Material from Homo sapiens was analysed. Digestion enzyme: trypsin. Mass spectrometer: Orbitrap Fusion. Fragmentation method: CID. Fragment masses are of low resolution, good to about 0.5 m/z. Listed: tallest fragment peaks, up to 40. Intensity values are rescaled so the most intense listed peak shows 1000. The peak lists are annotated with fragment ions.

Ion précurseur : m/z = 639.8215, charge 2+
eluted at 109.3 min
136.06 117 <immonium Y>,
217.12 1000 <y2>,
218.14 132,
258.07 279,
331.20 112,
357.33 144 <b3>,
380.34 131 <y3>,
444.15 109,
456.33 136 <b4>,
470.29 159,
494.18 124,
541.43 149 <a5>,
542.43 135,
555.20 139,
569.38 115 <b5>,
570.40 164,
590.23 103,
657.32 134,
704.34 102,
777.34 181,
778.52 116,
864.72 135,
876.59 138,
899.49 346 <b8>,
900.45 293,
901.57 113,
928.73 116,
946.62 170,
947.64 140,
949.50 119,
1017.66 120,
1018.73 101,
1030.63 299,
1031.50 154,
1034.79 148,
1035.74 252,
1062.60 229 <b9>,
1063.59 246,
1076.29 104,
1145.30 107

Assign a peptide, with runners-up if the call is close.
WVAVLSQDYPT (confident)

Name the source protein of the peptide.
Nucleolar GTP-binding protein 2 (GNL2, Q13823), residues 268 to 278.

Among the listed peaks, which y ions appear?
y2 and y3.

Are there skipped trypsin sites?
No missed sites.

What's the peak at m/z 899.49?
Identity of m/z 899.49: b8 - the first 8 residues (WVAVLSQD), charge 1+.